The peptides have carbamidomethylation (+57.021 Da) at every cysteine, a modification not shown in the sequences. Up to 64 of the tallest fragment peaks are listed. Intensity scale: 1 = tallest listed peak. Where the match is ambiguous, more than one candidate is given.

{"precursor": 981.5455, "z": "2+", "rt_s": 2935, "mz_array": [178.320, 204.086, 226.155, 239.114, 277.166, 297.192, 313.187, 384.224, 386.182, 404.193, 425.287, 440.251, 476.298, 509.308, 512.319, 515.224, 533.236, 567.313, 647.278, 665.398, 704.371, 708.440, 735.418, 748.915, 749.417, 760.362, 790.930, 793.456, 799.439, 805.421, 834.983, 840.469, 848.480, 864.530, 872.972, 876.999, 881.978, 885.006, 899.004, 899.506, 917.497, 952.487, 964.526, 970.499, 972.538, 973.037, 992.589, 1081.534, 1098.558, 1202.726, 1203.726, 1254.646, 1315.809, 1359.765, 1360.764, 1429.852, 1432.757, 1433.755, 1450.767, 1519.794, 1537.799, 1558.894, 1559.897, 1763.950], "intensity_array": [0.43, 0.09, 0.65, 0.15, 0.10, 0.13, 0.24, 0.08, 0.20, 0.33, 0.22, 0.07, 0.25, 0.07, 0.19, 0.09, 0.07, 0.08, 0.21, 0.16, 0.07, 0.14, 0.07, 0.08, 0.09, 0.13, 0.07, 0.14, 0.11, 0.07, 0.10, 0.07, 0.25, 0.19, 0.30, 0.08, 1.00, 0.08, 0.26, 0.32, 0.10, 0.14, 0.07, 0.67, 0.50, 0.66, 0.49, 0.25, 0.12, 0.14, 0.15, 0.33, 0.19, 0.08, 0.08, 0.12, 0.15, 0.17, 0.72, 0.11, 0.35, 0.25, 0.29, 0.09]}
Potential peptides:
1. KAPKSPVGVQPILNEHTF 99%
PTMs: none
Formula: C90H144N24O25
Calculated mass: 1961.0734 Da
Error: +1.5 ppm
Share of listed intensity explained: 83%
Backbone bonds with an ion: 14 of 17
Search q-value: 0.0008
Protein match: Haptoglobin-related protein (HPR, P00739)
Protein positions: 264-281
Marked peaks:
404.193	y3 +HTF
533.236	y4 +E
647.278	y5 +N
760.362	y6 +L
970.499	y8 +PI
1098.558	y9 +Q
1254.646	y11 +GV
1450.767	y13 +PV
1537.799	y14 +S
881.978	y16²⁺ +PK
917.497	y17²⁺ +A
297.192	b3 +KAP
425.287	b4 +K
512.319	b5 +S
708.440	b7 +PV
864.530	b9 +GV
992.589	b10 +Q
1202.726	b12 +PI
1315.809	b13 +L
1429.852	b14 +N
1558.894	b15 +E
848.480	b16²⁺ +H
899.004	b17²⁺ +T
386.182	y3-H2O
515.224	y4-H2O
952.487	y8-H2O
1081.534	y9-NH3
1432.757	y13-H2O
1433.755	y13-NH3
1519.794	y14-H2O
872.972	y16-H2O²⁺
972.538	prec-H2O²⁺
973.037	prec-NH3²⁺
226.155	int PK
239.114	int HT
313.187	int PKS
384.224	int APKS
509.308	int PKSPV
567.313	int PILNE
704.371	int PILNEH
899.506	b17²⁺ iso1
1203.726	b12 iso1
1559.897	b15 iso1

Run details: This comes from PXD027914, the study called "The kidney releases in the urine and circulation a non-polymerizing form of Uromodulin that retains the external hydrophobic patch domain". Organism: Homo sapiens. The sample: method: Orbitrap Fusion Lumos, chymotrypsin digest, EThcD. Protease: chymotrypsin. Precursor fragmentation: HCD.